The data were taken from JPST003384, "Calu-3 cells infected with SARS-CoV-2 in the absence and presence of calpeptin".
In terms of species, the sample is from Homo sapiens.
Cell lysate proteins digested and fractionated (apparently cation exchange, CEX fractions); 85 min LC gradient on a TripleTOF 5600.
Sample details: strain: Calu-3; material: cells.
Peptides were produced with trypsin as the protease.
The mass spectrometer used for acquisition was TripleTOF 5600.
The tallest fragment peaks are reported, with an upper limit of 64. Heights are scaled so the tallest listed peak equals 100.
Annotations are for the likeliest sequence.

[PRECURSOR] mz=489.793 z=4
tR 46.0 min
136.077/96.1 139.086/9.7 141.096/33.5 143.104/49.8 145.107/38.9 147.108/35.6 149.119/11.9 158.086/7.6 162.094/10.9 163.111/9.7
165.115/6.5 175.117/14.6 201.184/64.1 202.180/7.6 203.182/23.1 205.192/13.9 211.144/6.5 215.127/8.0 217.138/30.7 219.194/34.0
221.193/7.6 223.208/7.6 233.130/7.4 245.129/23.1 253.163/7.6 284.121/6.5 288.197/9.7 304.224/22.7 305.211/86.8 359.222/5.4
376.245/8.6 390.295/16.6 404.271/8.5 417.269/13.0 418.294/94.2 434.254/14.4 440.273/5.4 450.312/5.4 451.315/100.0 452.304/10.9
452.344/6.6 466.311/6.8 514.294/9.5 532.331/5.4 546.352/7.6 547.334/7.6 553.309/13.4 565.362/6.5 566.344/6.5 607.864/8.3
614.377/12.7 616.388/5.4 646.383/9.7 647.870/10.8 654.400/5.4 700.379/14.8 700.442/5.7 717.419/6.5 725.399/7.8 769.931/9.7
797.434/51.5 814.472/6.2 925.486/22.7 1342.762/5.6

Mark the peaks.
451.315: y(1), 136.077: Y immonium, 418.294: b(1), 305.211: tag ion, 390.295: a(1), 614.377: y(2), 647.870: y(8)^2+, 769.931: y(10)^2+, 607.864: b(8)^2+, 284.121: int PAD, 1342.762: b(9)

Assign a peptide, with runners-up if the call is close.
(+304.21)-IPFIRPADQYK(+304.21), high

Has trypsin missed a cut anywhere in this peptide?
Zero.

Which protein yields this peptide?
Unconventional myosin-VI (MYO6, Q9UM54), residues 1182 to 1192.

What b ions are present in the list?
b1, b8 and b9.

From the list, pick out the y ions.
y1, y2, y8 and y10.